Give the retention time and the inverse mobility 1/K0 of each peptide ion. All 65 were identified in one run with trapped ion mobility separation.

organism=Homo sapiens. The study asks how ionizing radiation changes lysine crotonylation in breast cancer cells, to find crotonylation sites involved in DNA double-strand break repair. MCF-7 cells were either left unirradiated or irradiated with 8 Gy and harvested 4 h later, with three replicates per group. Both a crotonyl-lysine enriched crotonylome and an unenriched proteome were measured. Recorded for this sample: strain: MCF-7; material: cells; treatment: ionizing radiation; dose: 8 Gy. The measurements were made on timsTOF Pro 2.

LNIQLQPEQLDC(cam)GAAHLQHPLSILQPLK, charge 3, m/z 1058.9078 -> 1/K0 1.101, RT 69.6 min
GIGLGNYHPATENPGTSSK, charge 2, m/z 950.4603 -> 1/K0 1.132, RT 19.0 min
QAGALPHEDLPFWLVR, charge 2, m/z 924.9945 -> 1/K0 1.138, RT 65.5 min
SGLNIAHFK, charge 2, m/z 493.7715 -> 1/K0 0.863, RT 16.9 min
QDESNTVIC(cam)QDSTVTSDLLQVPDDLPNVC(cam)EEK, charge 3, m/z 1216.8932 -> 1/K0 1.122, RT 76.8 min
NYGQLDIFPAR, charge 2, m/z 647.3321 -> 1/K0 0.952, RT 47.0 min
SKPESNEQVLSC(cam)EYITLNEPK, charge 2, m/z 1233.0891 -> 1/K0 1.283, RT 38.9 min
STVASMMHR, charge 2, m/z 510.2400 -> 1/K0 0.861, RT 7.3 min
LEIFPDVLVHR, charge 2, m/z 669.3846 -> 1/K0 1.011, RT 58.0 min
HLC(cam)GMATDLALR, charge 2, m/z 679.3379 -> 1/K0 0.998, RT 28.8 min
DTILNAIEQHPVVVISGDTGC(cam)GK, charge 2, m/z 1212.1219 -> 1/K0 1.322, RT 65.4 min
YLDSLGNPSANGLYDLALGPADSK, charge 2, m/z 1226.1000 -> 1/K0 1.307, RT 72.8 min
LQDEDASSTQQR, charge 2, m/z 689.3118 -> 1/K0 0.944, RT 1.5 min
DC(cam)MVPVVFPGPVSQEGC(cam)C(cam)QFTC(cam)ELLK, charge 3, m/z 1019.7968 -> 1/K0 1.045, RT 80.3 min
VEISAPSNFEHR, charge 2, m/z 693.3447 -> 1/K0 1.019, RT 19.6 min
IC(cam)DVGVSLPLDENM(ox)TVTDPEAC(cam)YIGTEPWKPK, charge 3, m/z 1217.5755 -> 1/K0 1.126, RT 69.5 min
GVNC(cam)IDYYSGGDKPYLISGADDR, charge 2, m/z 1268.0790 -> 1/K0 1.305, RT 42.6 min
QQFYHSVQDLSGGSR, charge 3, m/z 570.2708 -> 1/K0 0.820, RT 19.8 min
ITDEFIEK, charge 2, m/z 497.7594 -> 1/K0 0.820, RT 21.1 min
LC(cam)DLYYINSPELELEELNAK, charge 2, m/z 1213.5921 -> 1/K0 1.315, RT 75.6 min
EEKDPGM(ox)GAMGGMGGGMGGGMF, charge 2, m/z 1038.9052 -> 1/K0 1.175, RT 49.5 min
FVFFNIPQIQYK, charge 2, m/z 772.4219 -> 1/K0 1.078, RT 77.1 min
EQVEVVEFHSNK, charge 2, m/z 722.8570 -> 1/K0 1.030, RT 15.6 min
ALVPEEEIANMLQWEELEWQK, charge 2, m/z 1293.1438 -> 1/K0 1.329, RT 86.9 min
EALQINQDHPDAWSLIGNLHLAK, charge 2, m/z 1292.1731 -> 1/K0 1.334, RT 65.8 min
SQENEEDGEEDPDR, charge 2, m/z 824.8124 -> 1/K0 0.991, RT 5.3 min
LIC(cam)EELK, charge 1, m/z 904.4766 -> 1/K0 1.189, RT 17.6 min
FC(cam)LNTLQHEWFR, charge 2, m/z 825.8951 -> 1/K0 1.090, RT 55.1 min
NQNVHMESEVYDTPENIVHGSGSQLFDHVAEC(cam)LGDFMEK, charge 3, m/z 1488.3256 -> 1/K0 1.200, RT 79.0 min
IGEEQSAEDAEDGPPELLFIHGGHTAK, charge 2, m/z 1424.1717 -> 1/K0 1.350, RT 43.9 min
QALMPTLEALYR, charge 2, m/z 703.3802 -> 1/K0 1.018, RT 62.2 min
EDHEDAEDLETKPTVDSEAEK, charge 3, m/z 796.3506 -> 1/K0 0.924, RT 12.9 min
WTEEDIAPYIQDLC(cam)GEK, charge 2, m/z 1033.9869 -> 1/K0 1.190, RT 68.1 min
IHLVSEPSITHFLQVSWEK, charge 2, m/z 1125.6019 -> 1/K0 1.280, RT 63.9 min
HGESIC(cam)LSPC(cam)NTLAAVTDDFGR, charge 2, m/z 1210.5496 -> 1/K0 1.281, RT 63.9 min
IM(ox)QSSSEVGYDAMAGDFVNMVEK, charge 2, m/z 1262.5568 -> 1/K0 1.324, RT 69.1 min
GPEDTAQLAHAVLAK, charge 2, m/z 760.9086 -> 1/K0 1.103, RT 32.7 min
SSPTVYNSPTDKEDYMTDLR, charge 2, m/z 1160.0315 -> 1/K0 1.298, RT 32.2 min
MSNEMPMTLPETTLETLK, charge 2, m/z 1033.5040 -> 1/K0 1.224, RT 68.4 min
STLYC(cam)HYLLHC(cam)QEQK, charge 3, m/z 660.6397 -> 1/K0 0.889, RT 17.7 min
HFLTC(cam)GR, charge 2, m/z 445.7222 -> 1/K0 0.818, RT 4.9 min
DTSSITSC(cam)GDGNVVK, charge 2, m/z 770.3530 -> 1/K0 1.019, RT 15.4 min
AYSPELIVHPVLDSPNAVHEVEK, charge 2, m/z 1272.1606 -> 1/K0 1.310, RT 46.5 min
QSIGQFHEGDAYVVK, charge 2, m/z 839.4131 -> 1/K0 1.095, RT 24.3 min
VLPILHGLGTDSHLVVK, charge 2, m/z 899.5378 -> 1/K0 1.225, RT 47.7 min
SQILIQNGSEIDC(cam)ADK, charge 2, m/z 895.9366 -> 1/K0 1.108, RT 28.5 min
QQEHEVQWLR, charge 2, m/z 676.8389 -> 1/K0 0.987, RT 14.6 min
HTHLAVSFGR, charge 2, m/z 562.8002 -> 1/K0 0.898, RT 8.9 min
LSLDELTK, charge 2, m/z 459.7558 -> 1/K0 0.819, RT 34.9 min
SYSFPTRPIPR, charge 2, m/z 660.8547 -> 1/K0 0.976, RT 22.8 min
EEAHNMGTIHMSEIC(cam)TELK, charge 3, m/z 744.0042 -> 1/K0 0.935, RT 32.2 min
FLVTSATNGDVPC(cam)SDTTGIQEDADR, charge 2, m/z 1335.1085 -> 1/K0 1.306, RT 42.6 min
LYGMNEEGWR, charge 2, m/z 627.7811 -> 1/K0 0.912, RT 31.7 min
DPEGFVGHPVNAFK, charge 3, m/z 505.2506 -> 1/K0 0.845, RT 31.8 min
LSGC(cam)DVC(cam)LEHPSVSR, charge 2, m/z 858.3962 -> 1/K0 1.092, RT 20.3 min
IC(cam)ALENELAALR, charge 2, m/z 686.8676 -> 1/K0 0.990, RT 53.2 min
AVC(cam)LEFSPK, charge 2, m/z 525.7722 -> 1/K0 0.857, RT 28.9 min
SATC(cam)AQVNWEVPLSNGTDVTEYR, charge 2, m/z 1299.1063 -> 1/K0 1.334, RT 56.6 min
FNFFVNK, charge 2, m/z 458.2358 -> 1/K0 0.801, RT 38.6 min
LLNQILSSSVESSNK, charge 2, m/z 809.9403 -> 1/K0 1.077, RT 40.5 min
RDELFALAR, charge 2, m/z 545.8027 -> 1/K0 0.900, RT 27.8 min
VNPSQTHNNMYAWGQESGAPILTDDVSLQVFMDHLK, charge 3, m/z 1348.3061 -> 1/K0 1.178, RT 79.2 min
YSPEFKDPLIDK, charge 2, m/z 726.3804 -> 1/K0 1.025, RT 36.4 min
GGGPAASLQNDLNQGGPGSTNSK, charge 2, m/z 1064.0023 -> 1/K0 1.186, RT 26.3 min
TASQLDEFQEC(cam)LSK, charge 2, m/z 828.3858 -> 1/K0 1.067, RT 37.8 min